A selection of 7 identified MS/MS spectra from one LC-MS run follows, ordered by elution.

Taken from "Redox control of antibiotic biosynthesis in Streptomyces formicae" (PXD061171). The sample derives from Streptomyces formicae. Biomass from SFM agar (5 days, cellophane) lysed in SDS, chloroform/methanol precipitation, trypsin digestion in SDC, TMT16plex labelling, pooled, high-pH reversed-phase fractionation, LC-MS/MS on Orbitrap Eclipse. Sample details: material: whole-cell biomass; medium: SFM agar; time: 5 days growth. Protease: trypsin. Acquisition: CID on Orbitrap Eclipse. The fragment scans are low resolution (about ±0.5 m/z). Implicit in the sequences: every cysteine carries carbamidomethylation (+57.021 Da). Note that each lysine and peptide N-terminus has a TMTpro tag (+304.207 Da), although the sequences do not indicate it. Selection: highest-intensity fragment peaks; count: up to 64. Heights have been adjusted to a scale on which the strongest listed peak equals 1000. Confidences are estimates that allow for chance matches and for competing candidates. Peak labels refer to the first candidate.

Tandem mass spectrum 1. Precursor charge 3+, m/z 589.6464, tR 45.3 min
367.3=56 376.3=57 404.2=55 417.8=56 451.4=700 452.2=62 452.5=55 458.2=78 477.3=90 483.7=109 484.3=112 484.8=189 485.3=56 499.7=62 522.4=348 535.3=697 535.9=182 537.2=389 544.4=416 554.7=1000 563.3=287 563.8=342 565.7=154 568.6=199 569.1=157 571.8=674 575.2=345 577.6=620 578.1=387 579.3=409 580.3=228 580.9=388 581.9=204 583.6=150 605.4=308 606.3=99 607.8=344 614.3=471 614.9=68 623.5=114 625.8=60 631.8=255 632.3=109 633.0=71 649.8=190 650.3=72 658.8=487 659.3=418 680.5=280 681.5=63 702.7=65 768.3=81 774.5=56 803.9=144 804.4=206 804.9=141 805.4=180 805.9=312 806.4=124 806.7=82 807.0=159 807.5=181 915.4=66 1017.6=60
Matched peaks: y1 +K 451.4, y2 +A 522.4, y3 +G 579.3, y4 +T 680.5, y5^2+ +A 376.3, b5 768.3, b6 +M[Oxidation] 915.4, b6^2+ 458.2, b8^2+ +TA 544.4, b10^2+ +TG 623.5, b11^2+ +A 658.8, y6-18^2+ 417.8, b7-18^2+ 499.7, b8-18^2+ 535.3, b10-18^2+ 614.3, y1 isotope 452.2, y4 isotope 681.5
Match: GGEYGM[Oxidation]TATGAK, 0.90
Molecular formula: C63[13C]14H125N15[15N]4O25S; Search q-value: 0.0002; Residues whose order the peaks leave open: G1-G5

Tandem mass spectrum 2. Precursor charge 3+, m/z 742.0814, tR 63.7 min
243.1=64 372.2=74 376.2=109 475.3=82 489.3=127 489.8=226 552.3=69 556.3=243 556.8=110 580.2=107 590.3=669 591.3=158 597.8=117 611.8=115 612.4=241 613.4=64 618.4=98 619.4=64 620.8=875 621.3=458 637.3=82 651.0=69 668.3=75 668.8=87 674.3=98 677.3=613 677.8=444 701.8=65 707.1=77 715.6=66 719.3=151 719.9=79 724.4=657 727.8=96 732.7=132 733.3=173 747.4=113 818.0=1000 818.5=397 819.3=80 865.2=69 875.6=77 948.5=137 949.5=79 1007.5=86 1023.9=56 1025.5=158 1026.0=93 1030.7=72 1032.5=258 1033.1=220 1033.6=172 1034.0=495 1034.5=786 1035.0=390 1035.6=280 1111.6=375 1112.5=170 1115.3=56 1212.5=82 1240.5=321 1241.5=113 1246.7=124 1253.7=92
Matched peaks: y5^2+ 489.8, y7^2+ +TD 597.8, y11^2+ 818.0, y12^2+ +D 875.6, b1 +A 376.2, b2 +V 475.3, b3 +D 590.3, b7 1030.7, b9 +TD 1246.7, b13^2+ 1025.5, b3 isotope 591.3
Match: AVDPLTETDEEKLR, 0.90
Molecular formula: C84[13C]14H164N20[15N]4O33; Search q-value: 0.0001; Residues whose order the peaks leave open: P4-E7, T8-D9, E10-L13

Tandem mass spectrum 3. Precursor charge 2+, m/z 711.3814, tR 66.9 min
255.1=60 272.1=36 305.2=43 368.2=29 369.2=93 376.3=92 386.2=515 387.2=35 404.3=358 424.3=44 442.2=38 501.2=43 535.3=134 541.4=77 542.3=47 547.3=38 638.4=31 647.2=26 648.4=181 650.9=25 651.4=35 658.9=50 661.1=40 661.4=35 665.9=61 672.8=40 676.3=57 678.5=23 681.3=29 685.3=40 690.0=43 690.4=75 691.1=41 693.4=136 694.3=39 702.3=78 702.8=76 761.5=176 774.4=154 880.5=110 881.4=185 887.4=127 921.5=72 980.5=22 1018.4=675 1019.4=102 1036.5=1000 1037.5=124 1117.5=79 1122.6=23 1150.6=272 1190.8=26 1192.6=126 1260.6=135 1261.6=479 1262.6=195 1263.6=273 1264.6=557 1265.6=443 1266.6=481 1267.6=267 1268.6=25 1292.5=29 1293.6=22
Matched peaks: y2 +PR 272.1, y3 +N 386.2, y5 +CD 661.4, y6 +I 774.4, y7 +I 887.4, y8 +M 1018.4, b1 +V 404.3, b2 +M 535.3, b3 +I 648.4, b4 +I 761.5, b5 +C 921.5, b6 +D 1036.5, b7 +N 1150.6, y2-17 255.1, y3-18 368.2, y3-17 369.2, a1 376.3, a7 1122.6, p-18^2+ 702.3, y3 isotope 387.2, y8 isotope 1019.4, b6 isotope 1037.5
Match: VMIICDNPR, 0.99
Molecular formula: C54[13C]7H105N15[15N]2O17S2; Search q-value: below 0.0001; Residues whose order the peaks leave open: P8-R9

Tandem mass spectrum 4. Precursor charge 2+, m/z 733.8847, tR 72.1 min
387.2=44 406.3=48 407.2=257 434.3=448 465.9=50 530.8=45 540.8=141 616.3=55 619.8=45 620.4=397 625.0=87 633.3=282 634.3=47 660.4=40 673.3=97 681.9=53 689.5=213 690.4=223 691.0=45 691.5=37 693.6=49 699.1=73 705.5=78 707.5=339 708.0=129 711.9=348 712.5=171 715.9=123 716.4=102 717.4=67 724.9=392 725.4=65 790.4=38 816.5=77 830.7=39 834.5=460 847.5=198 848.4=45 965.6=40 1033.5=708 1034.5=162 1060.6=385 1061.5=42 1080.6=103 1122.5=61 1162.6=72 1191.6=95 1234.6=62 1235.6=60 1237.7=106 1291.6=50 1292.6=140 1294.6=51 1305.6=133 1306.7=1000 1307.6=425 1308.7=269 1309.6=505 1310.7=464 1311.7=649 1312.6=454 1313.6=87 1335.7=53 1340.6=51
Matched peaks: y3 +MTR 407.2, y5 +PE 633.3, y7 +IT 847.5, y8 +W 1033.5, b1 +E 434.3, b2 +W 620.4, b4 +IT 834.5, b6 +PE 1060.6, b7 +M 1191.6, b8 +T 1292.6, y5-17 616.3, b4-18 816.5, a1 406.3, a3 705.5, y6-18 or b3-17 716.4, p-18^2+ 724.9, y5 isotope 634.3, y7 isotope 848.4, y8 isotope 1034.5, b6 isotope 1061.5
Match: EWITPEMTR, 0.99
Molecular formula: C59[13C]7H104N14[15N]2O19S; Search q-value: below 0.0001; Residues whose order the peaks leave open: I3-T4, P5-E6

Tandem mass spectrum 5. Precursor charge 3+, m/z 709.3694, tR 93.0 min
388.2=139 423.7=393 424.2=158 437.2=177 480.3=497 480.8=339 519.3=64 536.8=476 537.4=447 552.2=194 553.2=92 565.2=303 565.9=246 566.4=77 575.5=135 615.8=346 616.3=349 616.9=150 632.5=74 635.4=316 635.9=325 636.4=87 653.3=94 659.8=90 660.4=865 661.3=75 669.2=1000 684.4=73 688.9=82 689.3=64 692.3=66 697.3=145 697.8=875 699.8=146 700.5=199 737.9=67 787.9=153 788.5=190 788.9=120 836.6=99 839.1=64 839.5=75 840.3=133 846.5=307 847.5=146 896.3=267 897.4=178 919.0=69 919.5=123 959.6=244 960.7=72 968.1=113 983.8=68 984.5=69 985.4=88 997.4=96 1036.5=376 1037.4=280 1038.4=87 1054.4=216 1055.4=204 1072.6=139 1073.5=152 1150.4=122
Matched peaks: y3 +FDR 437.2, y4 +D 552.2, y5 +T 653.3, y7 +EG 839.5, y8 +G 896.3, y9 +T 997.4, y10 +G 1054.4, b5 846.5, b6 +L 959.6, b7 +L 1072.6, b8^2+ +G 565.2, b9^2+ +T 616.3, b12^2+ +GEG 737.9, b13^2+ +T 787.9, b15^2+ +DF 919.0, y6-18 692.3, y11-17 1150.4, b10-18^2+ 635.4, b11-18^2+ 699.8, b14-18^2+ 836.6, y4 isotope 553.2, b5 isotope 847.5, y8 isotope 897.4, b6 isotope 960.7
Match: EELVALLGTGEGTDFDR, 0.99
Molecular formula: C86[13C]7H149N21[15N]2O33; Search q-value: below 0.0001; Residues whose order the peaks leave open: E1-A5, E11-G12, D16-R17

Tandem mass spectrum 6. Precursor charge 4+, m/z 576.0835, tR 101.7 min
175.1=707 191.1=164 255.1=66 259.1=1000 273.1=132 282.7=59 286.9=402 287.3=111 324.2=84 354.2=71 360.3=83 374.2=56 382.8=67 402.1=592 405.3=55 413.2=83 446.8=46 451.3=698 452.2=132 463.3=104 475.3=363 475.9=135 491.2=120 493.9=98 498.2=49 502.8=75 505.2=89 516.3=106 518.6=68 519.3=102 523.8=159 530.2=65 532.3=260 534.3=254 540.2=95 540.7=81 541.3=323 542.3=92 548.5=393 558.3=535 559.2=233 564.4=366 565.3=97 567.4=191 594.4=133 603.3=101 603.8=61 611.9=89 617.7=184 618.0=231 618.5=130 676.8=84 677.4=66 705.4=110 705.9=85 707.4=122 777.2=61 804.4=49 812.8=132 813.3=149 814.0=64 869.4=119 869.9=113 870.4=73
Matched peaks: y1 +K 451.3, y2 +L 564.4, y2^2+ 282.7, y9^2+ 603.3, y10^2+ +F 676.8, y11^2+ +G 705.4, b3 +FAA 594.4, b4 +I 707.4, b4^2+ 354.2, b5^2+ +G 382.8, b6^2+ +Q 446.8, b7^2+ +G 475.3, b8^2+ +F 548.5, b15^2+ 869.4, y2 isotope 565.3
Match: FAAIGQGFDGGLDALLK, 0.90
Molecular formula: C94[13C]14H171N21[15N]4O29; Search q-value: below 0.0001; Residues whose order the peaks leave open: F1-A3, D9-L15

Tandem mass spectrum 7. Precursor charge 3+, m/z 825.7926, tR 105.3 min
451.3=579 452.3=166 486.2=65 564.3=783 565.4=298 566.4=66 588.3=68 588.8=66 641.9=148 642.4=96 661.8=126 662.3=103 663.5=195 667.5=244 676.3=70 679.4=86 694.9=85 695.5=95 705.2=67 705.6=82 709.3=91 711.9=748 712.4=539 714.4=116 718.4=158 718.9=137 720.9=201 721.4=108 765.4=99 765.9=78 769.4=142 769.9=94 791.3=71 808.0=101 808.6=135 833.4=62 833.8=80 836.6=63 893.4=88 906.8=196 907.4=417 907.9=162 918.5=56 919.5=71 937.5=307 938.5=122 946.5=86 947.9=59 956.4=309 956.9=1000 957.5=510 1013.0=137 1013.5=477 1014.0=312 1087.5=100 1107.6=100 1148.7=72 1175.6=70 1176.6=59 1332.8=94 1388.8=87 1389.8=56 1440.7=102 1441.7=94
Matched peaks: y1 +K 451.3, y2 +I 564.3, y3 +V 663.5, b6 918.5, b8 +QE 1175.6, b8^2+ 588.3, b9^2+ +F 661.8, b10^2+ +I 718.4, b12^2+ +DD 833.8, b13^2+ +F 907.4, b14^2+ +V 956.9, b15^2+ +I 1013.5, y8-18^2+ 641.9, b10-18^2+ 709.3, y1 isotope 452.3, y2 isotope 565.4, b8 isotope 1176.6
Match: ITEAQAQEFIDDFVIK, 0.90
Molecular formula: C101[13C]14H181N21[15N]4O34; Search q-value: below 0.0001; Residues whose order the peaks leave open: I1-A6, Q7-E8